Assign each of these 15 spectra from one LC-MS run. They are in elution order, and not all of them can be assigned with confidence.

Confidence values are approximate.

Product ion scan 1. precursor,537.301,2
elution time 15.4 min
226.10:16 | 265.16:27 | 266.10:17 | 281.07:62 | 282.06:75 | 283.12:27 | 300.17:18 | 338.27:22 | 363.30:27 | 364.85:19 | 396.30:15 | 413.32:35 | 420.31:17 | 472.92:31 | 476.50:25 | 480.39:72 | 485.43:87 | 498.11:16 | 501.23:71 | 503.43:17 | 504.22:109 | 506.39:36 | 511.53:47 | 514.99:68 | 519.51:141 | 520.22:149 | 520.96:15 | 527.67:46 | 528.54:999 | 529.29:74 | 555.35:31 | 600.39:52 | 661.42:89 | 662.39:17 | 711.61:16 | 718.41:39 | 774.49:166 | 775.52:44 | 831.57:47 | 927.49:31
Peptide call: no confident match
Observed mass: 1072.587 Da

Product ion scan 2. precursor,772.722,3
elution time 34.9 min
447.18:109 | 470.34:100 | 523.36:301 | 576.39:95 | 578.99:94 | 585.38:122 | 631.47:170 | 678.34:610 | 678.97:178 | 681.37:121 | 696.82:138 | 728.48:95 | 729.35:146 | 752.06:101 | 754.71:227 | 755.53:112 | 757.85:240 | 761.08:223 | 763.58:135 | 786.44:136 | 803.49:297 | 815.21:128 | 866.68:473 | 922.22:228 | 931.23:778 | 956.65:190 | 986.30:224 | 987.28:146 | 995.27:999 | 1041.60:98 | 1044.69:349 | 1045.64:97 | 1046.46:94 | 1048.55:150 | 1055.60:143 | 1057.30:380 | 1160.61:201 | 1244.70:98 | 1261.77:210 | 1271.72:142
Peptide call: (cam)-GNVKETVGNVTDNKNLENEGK - favoured
Observed mass: 2315.144 Da
Peak identities:
447.18: y4+
576.39: y5+
803.49: y7+
1045.64: y9+
523.36: y9++
1160.61: y10+
1261.77: y11+
631.47: y11++
866.68: y16++
931.23: y17++
995.27: y18++
1044.69: y19++
696.82: y19+++
585.38: b5+
956.65: b9+
1055.60: b10+
578.99: b11++
1271.72: b12+
1057.30: b19++
786.44: y7-NH3+
1244.70: y11-NH3+
922.22: y17-H2O++

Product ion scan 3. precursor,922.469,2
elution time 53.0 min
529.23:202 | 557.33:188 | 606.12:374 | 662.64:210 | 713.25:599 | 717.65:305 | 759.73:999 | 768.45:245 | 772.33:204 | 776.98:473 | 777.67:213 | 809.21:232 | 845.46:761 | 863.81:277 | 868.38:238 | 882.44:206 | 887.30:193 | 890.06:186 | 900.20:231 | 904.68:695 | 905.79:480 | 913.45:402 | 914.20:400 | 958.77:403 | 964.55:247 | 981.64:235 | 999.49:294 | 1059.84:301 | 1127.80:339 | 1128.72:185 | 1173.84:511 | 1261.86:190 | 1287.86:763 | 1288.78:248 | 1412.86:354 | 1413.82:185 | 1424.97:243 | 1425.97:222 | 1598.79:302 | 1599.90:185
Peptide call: (cam)-AYGAHNNTLGATLAGEVK - uncertain
Observed mass: 1842.923 Da
Peak identities:
717.65: y7+
845.46: y9+
958.77: y10+
1059.84: y11+
1173.84: y12+
1287.86: y13+
1424.97: y14+
713.25: y14++
776.98: y16++
557.33: b5+
999.49: b9+
1127.80: b11+
1412.86: b14+
1598.79: b16+
768.45: b7-NH3+
868.38: b8-H2O+
981.64: b9-H2O+
529.23: a5+ or b10++
913.45: parent-H2O++
1128.72: b11+ iso1
1288.78: y13+ iso1
1413.82: b14+ iso1
1425.97: y14+ iso1
1599.90: b16+ iso1

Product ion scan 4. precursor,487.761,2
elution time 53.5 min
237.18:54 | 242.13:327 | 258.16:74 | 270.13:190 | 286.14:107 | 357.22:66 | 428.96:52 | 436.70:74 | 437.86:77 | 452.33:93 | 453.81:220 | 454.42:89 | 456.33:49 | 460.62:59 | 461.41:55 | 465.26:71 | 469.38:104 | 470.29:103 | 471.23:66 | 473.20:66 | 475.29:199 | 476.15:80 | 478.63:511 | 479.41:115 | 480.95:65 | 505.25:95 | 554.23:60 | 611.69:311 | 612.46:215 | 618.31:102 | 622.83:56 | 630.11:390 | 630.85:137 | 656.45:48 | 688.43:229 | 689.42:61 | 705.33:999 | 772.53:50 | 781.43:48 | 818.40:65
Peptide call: (cam)-VLSIADDGK - favoured
Observed mass: 973.507 Da
Peak identities:
505.25: y5+
618.31: y6+
705.33: y7+
818.40: y8+
270.13: b2+
357.22: b3+
656.45: b6+
452.33: b4-H2O+
242.13: a2+
478.63: parent-H2O++

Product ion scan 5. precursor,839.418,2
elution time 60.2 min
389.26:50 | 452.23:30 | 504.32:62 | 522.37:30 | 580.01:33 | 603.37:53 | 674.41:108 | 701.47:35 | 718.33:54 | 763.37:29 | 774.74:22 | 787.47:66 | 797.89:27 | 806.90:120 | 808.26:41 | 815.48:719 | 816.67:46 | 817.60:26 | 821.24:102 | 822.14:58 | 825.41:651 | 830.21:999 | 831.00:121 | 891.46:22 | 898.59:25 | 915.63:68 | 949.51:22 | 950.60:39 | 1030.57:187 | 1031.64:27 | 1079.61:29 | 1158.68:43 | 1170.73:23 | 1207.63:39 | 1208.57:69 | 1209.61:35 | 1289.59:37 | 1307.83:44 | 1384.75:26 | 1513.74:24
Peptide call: M(ox)FNE(-h2o)KDQLAVDTLR - uncertain
Observed mass: 1676.821 Da
Peak identities:
389.26: y3+
504.32: y4+
603.37: y5+
674.41: y6+
787.47: y7+
915.63: y8+
1030.57: y9+
1158.68: y10+
580.01: y10++
763.37: b6+
891.46: b7+
1289.59: b11+
898.59: y8-NH3+
1513.74: y13-NH3+
830.21: parent-H2O++
1031.64: y9+ iso1

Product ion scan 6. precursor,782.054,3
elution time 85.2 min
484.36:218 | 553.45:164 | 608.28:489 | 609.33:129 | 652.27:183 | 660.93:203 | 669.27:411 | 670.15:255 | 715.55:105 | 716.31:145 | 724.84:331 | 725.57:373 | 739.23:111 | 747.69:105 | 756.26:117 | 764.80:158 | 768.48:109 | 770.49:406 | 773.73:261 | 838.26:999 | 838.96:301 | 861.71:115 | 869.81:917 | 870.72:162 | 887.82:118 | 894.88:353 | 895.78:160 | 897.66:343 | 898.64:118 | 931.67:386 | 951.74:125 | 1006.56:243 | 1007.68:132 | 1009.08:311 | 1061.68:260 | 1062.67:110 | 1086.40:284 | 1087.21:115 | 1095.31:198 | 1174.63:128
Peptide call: EAKDLLPEGFTHPGSPN(deam)GTFTK - favoured
Observed mass: 2343.140 Da
Peak identities:
553.45: y5+
1006.56: y10+
724.84: y14++
838.26: y16++
894.88: y17++
715.55: y20+++
739.23: y21+++
838.96: b16++
660.93: b12-H2O++
1007.68: y10+ iso1

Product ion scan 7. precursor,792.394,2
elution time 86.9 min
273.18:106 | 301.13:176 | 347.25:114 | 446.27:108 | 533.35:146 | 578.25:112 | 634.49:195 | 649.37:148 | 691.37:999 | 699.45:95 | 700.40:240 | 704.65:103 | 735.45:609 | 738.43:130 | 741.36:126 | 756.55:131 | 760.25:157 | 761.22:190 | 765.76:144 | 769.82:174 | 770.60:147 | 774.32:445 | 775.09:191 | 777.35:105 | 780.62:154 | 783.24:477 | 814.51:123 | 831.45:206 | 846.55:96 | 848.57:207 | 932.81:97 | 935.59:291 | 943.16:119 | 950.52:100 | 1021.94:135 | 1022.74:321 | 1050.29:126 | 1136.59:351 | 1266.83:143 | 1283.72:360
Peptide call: (cam)-GWFNSSITTSVATR - uncertain
Observed mass: 1582.773 Da
Peak identities:
347.25: y3+
446.27: y4+
533.35: y5+
634.49: y6+
735.45: y7+
848.57: y8+
935.59: y9+
1022.74: y10+
1136.59: y11+
1283.72: y12+
301.13: b2+
649.37: b5+
950.52: b8+
831.45: b7-H2O+
273.18: a2+
783.24: parent-H2O++

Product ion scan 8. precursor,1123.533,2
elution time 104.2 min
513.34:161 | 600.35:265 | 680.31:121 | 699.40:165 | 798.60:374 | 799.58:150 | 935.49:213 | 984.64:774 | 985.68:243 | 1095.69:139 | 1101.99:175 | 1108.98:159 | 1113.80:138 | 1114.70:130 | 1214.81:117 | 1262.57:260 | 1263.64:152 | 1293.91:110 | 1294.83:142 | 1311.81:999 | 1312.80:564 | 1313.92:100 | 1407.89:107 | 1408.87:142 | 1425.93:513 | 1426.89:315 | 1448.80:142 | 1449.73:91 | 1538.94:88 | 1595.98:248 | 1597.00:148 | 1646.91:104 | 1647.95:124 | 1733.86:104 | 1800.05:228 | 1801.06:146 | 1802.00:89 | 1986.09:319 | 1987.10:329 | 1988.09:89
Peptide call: M(ox)MGE(-h2o)GFGINPTEGEVVSPIAGR - uncertain; MM(ox)GE(-h2o)GFGINPTEGEVVSPIAGR - outside chance
The doubt is over which residue is modified.
Observed mass: 2245.051 Da
Peak identities (top candidate):
513.34: y5+
600.35: y6+
699.40: y7+
798.60: y8+
984.64: y10+
1113.80: y11+
1214.81: y12+
1311.81: y13+
1425.93: y14+
1538.94: y15+
1595.98: y16+
1800.05: y18+
935.49: b9+
1262.57: b12+
1448.80: b14+
1646.91: b16+
1733.86: b17+
1095.69: y11-H2O+
1294.83: y13-NH3+
1407.89: y14-H2O+
1408.87: y14-NH3+
680.31: a7+
799.58: y8+ iso1
985.68: y10+ iso1
1263.64: b12+ iso1
1312.80: y13+ iso1
1426.89: y14+ iso1
1449.73: b14+ iso1
1597.00: y16+ iso1
1647.95: b16+ iso1
1801.06: y18+ iso1

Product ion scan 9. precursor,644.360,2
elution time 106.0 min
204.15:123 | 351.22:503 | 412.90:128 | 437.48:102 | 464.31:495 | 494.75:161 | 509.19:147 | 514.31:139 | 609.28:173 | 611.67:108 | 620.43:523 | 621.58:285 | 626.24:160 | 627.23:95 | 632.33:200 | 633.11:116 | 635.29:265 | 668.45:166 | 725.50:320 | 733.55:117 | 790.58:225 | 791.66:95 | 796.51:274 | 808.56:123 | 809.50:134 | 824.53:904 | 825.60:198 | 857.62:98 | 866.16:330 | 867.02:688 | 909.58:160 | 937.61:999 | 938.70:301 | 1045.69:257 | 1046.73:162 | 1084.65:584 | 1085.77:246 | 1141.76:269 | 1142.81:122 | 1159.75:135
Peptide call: none found
Observed mass: 1286.705 Da

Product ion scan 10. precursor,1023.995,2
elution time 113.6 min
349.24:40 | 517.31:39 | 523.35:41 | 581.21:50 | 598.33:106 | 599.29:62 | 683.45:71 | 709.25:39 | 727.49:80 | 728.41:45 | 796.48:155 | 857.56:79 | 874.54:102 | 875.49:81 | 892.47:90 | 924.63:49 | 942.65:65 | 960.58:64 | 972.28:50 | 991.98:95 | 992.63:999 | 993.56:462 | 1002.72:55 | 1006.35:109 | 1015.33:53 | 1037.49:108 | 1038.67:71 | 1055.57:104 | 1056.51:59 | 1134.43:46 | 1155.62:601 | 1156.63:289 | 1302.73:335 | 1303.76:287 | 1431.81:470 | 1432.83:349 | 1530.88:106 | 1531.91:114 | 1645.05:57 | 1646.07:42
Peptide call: QATTN(deam)VEFYPVLC(cam)GTAFK - favoured; Q(deam)ATTNVEFYPVLC(cam)GTAFK - outside chance
The doubt is over which residue is modified.
Observed mass: 2045.975 Da
Peak identities (top candidate):
523.35: y5+
683.45: y6+
796.48: y7+
992.63: y9+
1155.62: y10+
1302.73: y11+
1431.81: y12+
1530.88: y13+
924.63: y16++
517.31: b5+
892.47: b8+
1055.57: b9+
598.33: b6-H2O+
727.49: b7-H2O+
1037.49: b9-H2O+
1015.33: parent-H2O++
993.56: y9+ iso1
1056.51: b9+ iso1
1156.63: y10+ iso1
1303.76: y11+ iso1
1432.83: y12+ iso1
1531.91: y13+ iso1

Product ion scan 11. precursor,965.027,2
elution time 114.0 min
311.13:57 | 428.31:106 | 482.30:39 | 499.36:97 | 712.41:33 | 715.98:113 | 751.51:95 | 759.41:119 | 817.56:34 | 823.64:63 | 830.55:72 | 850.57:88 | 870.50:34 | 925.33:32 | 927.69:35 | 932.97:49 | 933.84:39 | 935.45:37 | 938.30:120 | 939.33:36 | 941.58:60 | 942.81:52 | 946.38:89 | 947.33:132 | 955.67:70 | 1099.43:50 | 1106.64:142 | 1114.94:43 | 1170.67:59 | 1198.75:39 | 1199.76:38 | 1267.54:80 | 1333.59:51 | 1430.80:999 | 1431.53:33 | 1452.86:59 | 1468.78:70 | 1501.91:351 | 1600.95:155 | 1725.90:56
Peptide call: (cam)-ATVVAPNLFEAGQLSGLGK - uncertain
Observed mass: 1928.039 Da
Peak identities:
759.41: y8+
830.55: y9+
1106.64: y11+
1430.80: y14+
715.98: y14++
1501.91: y15+
751.51: y15++
1600.95: y16+
850.57: y17++
428.31: b4+
499.36: b5+
823.64: b8+
1170.67: b11+
1468.78: b14+
1725.90: b17+
941.58: y10-H2O+
311.13: b3-H2O+
482.30: b5-NH3+

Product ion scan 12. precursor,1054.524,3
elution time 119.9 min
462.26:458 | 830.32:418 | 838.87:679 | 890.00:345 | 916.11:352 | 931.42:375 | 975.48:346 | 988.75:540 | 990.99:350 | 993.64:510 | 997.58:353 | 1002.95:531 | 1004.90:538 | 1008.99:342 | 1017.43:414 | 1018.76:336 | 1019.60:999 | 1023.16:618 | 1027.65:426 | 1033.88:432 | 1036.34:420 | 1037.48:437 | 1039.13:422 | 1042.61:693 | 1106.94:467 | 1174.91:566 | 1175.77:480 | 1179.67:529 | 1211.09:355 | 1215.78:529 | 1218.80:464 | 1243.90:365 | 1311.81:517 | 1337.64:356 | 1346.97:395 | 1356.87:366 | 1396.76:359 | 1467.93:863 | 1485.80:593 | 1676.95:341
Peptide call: (cam)-VVITAQTINEETEPELYDAEGNLINNSK - outside chance
Observed mass: 3160.550 Da
Peak identities:
462.26: y4+
988.75: y9+
1174.91: y11+
1337.64: y12+
1676.95: y15+
838.87: y15++
1018.76: y18++
1346.97: y24++
997.58: b9+
1356.87: b12+
1485.80: b13+
1175.77: y11+ iso1

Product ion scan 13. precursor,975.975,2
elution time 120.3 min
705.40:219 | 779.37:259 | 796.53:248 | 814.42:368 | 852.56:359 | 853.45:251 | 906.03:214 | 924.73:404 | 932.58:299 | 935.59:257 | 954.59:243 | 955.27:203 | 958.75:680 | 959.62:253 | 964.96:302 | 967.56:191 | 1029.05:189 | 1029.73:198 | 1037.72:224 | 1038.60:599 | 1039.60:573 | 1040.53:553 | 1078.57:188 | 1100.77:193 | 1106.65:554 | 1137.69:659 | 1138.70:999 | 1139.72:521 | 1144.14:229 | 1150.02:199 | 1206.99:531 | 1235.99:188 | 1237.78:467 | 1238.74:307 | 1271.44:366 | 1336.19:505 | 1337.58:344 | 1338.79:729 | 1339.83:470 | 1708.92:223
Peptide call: AQEN(deam)GLTVVDAFNFEAPK - favoured; AQ(deam)ENGLTVVDAFNFEAPK - outside chance
The doubt is over which residue is modified.
Observed mass: 1949.935 Da
Peak identities (top candidate):
705.40: y6+
852.56: y7+
1038.60: y9+
1137.69: y10+
1337.58: y12+
814.42: b8+
796.53: b8-H2O+
853.45: y7+ iso1

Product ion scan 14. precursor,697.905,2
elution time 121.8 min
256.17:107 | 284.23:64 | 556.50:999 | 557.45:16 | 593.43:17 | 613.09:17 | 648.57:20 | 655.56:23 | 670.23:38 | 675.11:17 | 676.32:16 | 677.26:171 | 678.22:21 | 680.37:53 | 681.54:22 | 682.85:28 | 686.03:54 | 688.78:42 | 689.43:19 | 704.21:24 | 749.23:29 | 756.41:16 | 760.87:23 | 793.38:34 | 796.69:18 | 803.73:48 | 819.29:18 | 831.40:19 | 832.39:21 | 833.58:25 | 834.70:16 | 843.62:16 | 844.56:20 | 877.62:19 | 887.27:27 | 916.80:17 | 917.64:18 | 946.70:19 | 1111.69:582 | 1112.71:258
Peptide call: no confident match
Observed mass: 1393.795 Da

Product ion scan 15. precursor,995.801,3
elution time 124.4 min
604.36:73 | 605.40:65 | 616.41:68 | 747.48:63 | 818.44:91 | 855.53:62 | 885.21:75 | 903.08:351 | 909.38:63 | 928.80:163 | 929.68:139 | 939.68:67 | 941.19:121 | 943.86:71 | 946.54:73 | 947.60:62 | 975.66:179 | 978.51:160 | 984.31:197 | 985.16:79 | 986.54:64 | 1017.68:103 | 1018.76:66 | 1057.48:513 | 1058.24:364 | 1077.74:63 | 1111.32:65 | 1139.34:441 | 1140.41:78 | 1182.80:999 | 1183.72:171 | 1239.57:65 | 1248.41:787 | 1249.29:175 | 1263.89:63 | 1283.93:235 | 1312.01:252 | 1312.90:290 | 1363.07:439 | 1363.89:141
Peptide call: FNTGAMSYGSISAEAHETLAQ(deam)AMNQLGGK - favoured; FNTGAMSYGSISAEAHETLAQAMNQLGGK as its M+1 isotope - outside chance
A deamidated peptide is hard to tell from a heavier isotope of the unmodified one.
Observed mass: 2984.381 Da
Peak identities (top candidate):
616.41: y6+
747.48: y7+
818.44: y8+
928.80: y18++
1057.48: y21++
1139.34: y22++
1182.80: y23++
1248.41: y24++
1283.93: y25++
1312.01: y26++
984.31: b19++
604.36: b6-H2O+
975.66: b19-H2O++
1363.07: b26++ or y27++

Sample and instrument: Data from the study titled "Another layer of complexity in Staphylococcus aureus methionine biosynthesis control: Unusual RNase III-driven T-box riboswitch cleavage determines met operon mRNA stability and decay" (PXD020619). Sample organism: Staphylococcus aureus subsp. aureus str. Newman. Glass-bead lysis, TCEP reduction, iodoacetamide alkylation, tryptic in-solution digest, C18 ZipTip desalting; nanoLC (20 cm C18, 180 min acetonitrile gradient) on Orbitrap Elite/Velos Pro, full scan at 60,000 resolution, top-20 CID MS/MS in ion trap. Conditions of this sample: strain: Newman; material: cells; medium: chemically defined medium without methionine; treatment: methionine addition after methionine deprivation; dose: 10 mM methionine; time: 60 min after methionine addition; method: Orbitrap Elite, label-free. Proteins were cut into peptides with trypsin. The technique used to fragment the peptides was CID. Low-resolution MS/MS; allow 0.5 m/z on fragment masses.